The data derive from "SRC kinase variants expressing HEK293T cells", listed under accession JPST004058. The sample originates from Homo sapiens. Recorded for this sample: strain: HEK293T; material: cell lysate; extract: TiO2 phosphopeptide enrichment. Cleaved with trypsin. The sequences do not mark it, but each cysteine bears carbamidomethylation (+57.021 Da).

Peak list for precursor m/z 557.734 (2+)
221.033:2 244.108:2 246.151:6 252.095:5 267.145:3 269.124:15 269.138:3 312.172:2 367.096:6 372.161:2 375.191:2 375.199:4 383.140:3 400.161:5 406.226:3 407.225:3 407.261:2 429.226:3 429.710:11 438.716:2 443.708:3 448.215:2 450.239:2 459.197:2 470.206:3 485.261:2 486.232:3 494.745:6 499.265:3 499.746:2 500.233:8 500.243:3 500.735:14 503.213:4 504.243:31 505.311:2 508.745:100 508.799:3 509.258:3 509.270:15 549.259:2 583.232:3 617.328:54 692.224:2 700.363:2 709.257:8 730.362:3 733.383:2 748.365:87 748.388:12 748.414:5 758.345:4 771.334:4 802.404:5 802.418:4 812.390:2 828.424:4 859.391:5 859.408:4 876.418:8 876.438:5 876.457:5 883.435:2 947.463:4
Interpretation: S(ph)AQMLEEAR
Match confidence: 0.99
Runners-up: none close
Chemical formula: C41H72N13O19PS
Theoretical neutral mass: 1113.4526 Da
Share of listed intensity explained: 67%
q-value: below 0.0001
Protein: ELKS/Rab6-interacting/CAST family member 1 (ERC1, Q8IUD2)
Protein positions: 807-815
Protein's organism: Homo sapiens
Neutral mass: 1113.453 Da
Order taken from the database: A8-R9
Peak assignments:
ion	m/z
precursor-H3PO4^2+	508.75
y6	748.37
y5	617.33
y4	504.24
b3-H3PO4	269.12
y7-H2O^2+	429.71
y7	876.42
b3	367.10
y2	246.15
y7-NH3	859.39
b4-H3PO4	400.16
y8	947.46
y3	375.20
b7-H3PO4	771.33
int(MLEE)	503.21
y4-H2O	486.23
y6-H2O	730.36
y7^2+	438.72
y4-NH3^2+	244.11
b2-H2O	221.03